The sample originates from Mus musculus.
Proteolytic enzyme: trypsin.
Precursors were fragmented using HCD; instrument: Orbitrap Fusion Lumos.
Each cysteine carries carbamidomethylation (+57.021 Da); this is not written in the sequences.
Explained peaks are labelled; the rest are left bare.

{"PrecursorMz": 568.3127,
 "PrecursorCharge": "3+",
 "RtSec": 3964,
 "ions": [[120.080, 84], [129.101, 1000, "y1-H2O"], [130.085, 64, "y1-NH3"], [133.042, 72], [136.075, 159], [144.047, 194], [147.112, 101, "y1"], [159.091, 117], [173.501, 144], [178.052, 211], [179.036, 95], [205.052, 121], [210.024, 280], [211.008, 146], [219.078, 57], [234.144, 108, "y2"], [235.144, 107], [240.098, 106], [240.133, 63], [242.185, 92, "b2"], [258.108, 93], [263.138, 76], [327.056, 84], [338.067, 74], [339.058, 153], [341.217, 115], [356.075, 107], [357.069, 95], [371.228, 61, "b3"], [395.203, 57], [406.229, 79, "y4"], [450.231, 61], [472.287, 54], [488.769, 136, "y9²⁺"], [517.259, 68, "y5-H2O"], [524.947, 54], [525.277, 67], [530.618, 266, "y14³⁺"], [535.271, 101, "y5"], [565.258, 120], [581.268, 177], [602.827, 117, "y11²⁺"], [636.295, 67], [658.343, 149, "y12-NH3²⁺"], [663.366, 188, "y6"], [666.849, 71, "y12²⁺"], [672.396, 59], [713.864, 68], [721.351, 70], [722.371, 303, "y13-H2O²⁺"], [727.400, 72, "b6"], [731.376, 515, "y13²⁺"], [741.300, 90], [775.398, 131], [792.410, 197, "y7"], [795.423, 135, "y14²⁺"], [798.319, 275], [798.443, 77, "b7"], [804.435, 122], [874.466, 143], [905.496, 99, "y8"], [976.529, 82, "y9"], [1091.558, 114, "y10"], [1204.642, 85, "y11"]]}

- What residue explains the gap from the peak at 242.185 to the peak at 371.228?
  Gap 129.043: glutamate (E), residue mass 129.043.

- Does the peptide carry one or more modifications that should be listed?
  Negative.

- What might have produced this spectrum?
  LKEQLDALEKETASK (99%)